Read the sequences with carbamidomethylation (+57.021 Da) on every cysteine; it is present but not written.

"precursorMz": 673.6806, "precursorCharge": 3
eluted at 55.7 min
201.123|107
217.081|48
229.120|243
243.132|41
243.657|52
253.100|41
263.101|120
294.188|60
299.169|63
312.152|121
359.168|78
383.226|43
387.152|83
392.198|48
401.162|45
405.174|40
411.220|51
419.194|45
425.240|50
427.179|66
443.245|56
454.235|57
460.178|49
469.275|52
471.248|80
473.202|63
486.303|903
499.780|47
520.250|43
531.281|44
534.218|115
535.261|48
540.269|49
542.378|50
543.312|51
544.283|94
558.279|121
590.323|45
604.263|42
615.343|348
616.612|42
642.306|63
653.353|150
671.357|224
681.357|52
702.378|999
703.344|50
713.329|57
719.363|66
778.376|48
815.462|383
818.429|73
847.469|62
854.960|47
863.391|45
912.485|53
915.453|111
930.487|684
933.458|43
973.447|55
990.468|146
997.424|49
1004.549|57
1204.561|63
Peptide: VEIESLFDGVDLSEPLTR, probability 99%
PTMs: none; Chemical formula: C89H143N21O32; Calculated monoisotopic mass: 2018.0208 Da; Bond coverage: 12 of 17; Order taken from the database: V1-E2, I3-E4, P15-R18
Identified fragments:
mz,ion
201.123,a2
217.081,int. ES
229.120,b2
243.132,int. EI
243.657,y4^2
263.101,int. FD
299.169,y5-H2O^2
387.152,int. DGVD
419.194,int. FDGV
469.275,y4-NH3
471.248,b4
486.303,y4
540.269,b5-H2O
558.279,b5
615.343,y5
653.353,b6-H2O
671.357,b6
702.378,y6
815.462,y7
818.429,b7
912.485,y8-H2O
915.453,b8-H2O
930.487,y8
933.458,b8
990.468,b9
1204.561,b11

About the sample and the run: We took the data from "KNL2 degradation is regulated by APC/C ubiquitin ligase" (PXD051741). The sample analysed here came from Arabidopsis thaliana. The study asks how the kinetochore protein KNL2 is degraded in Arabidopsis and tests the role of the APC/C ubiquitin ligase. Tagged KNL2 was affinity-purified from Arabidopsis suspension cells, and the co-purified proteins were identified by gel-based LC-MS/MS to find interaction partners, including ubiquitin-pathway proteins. The sample: extract: IgG bead affinity purification, in-gel tryptic digest. The digest was prepared with trypsin. Source instrument: maXis.